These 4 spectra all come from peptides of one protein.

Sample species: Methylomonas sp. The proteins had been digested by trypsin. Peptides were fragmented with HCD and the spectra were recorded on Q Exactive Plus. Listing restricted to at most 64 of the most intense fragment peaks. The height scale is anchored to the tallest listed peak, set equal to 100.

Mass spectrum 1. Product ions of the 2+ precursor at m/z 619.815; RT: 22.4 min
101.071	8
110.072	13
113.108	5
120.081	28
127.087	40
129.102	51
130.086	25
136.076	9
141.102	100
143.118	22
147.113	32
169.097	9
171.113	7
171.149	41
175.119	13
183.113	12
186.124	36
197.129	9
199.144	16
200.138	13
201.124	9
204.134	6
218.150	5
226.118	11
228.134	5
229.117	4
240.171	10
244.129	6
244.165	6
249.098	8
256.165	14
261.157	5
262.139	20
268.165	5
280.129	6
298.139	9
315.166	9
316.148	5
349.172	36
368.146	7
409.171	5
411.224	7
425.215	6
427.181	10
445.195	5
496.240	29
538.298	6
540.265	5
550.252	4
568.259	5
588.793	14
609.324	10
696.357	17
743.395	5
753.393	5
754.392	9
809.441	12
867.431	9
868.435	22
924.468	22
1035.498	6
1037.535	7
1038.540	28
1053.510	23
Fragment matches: y_1-H2O (129.102) | y_3 (349.172) | b_1 (186.124) | y_1 (147.113) | y_4 (496.240) | imm. F (120.081) | y_1-NH3 (130.086) | y_9 (1053.510) | y_8 (924.468) | y_2 (262.139) | y_6 (696.357) | y_7 (809.441) | y_5 (609.324) | b_2-NH3 (298.139) | b_2 (315.166) | y_9-H2O (1035.498) | y_2-H2O (244.129) | internal-DLS (316.148) | b_6 (743.395) | internal-EDLS (445.195)
Proposed sequence: [+57.0215]-KEDLSLFSDK
Estimated confidence: 85%
Also possible: something unlisted [15%]

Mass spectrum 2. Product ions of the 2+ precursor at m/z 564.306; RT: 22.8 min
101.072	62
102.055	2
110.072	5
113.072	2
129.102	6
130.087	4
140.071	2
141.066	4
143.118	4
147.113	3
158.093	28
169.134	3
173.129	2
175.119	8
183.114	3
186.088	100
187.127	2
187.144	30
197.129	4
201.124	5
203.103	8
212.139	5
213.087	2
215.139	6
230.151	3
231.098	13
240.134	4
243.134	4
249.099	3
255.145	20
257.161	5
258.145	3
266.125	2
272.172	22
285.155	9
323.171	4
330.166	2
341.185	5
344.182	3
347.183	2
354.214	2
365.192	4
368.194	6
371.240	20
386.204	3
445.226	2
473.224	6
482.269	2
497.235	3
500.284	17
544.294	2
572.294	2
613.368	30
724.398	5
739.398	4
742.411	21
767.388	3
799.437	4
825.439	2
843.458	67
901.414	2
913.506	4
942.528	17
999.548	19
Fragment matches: b_2 (186.088) | y_7 (843.458) | a_1 (101.072) | y_5 (613.368) | a_2 (158.093) | y_2 (272.172) | y_6 (742.411) | y_3 (371.240) | y_2-NH3 (255.145) | y_9 (999.548) | y_8 (942.528) | y_4 (500.284) | internal-TE (231.098) | b_3 (285.155) | y_1 (175.119) | internal-TE-CO (203.103) | internal-TEIE (473.224) | b_4-H2O (368.194) | internal-EI-CO (215.139) | internal-VT (201.124) | y_6-H2O (724.398) | a_3 (257.161) | internal-EI (243.134) | internal-GVT-H2O (240.134) | internal-VP (197.129) | internal-TEI (344.182) | internal-VP-CO (169.134) | b_4 (386.204) | internal-GVT (258.145) | internal-VT-H2O (183.114) | b_5-H2O (497.235) | internal-VT-CO (173.129) | y_3-NH3 (354.214) | y_4-H2O (482.269) | imm. E (102.055) | internal-TE-H2O (213.087) | internal-VTE (330.166)
Proposed sequence: [+57.0215]-AGVTEIEVPR
Estimated confidence: 90%

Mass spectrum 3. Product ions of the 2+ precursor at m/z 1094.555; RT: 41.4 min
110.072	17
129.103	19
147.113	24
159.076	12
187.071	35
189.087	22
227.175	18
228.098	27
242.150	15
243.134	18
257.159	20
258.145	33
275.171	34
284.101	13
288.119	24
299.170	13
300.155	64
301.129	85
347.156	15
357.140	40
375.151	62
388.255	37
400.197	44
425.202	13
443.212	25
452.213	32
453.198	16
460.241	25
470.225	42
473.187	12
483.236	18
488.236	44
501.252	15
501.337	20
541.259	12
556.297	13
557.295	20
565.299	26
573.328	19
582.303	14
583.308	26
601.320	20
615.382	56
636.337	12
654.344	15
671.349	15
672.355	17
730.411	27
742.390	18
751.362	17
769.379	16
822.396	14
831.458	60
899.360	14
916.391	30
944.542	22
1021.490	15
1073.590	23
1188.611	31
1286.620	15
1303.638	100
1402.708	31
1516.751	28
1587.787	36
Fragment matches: y_11 (1303.638) | internal-GEL (300.155) | b_4 (375.151) | y_7 (831.458) | y_5 (615.382) | b_5 (488.236) | b_5-H2O (470.225) | b_4-H2O (357.140) | y_3 (388.255) | y_14 (1587.787) | internal-GE (187.071) | y_2 (275.171) | y_2-NH3 (258.145) | y_12 (1402.708) | y_10 (1188.611) | y_13 (1516.751) | b_3-H2O (228.098) | y_6 (730.411) | b_6-H2O (583.308) | a_5 (460.241) | internal-TGE (288.119) | y_1 (147.113) | y_9 (1073.590) | b_2 (189.087) | y_8 (944.542) | b_6 (601.320) | y_4 (501.337) | y_2-H2O (257.159) | a_6 (573.328) | y_1-H2O (129.103) | internal-EL (243.134) | internal-LL (227.175) | b_7 (672.355) | b_8-NH3 (769.379) | a_4 (347.156) | internal-LQ (242.150) | y_11-NH3 (1286.620) | b_7-H2O (654.344) | internal-LAN (299.170) | internal-N[+0.9840]DEI (473.187) | internal-TG (159.076)
Proposed sequence: STGELLANVN[+0.9840]DEITDNLLQK
Estimated confidence: 99%

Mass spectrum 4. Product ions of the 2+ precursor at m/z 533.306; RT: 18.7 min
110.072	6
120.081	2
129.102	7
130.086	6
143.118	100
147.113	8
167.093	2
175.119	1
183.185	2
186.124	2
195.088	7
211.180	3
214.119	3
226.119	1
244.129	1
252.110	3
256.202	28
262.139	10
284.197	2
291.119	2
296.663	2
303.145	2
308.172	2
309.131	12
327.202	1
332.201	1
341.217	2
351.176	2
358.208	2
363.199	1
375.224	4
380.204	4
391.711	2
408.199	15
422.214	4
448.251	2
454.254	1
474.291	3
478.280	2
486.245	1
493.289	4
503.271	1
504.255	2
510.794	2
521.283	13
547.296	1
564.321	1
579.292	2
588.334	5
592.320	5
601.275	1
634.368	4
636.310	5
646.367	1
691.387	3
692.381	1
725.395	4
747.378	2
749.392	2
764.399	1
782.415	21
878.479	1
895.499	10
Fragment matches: a_1 (143.118) | a_2 (256.202) | y_7 (782.415) | internal-GHNV (408.199) | internal-GHN (309.131) | y_2 (262.139) | y_8 (895.499) | y_1 (147.113) | y_1-H2O (129.102) | internal-GH (195.088) | y_1-NH3 (130.086) | imm. H (110.072) | y_5 (588.334) | b_5 (592.320) | internal-LGHN (422.214) | y_6 (725.395) | y_3 (375.224) | b_6 (691.387) | y_4 (474.291) | internal-NV (214.119) | internal-HN (252.110) | internal-GH-CO (167.093) | b_2 (284.197) | b_5++ (296.663) | internal-HNV (351.176) | internal-NV-CO (186.124) | internal-LGH (308.172) | y_7++ (391.711) | b_4 (478.280) | b_3 (341.217) | y_8++ (448.251) | y_8-NH3 (878.479) | y_2-H2O (244.129) | y_6++ (363.199) | y_7-H2O (764.399) | a_5 (564.321) | internal-NVI (327.202)
Proposed sequence: [+57.0215]-ILGHNVIDK
Estimated confidence: 90%

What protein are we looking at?
DNA-directed RNA polymerase subunit beta (rpoB, A0A291INM5, Methylomonas koyamae).

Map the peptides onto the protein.
AGVTEIEVPR (286-295), ILGHNVIDK (302-310), STGELLANVNDEITDNLLQK (311-330), KEDLSLFSDK (1174-1183).

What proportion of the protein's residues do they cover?
Residues covered: 49; residues in the protein: 1358; coverage: 4%.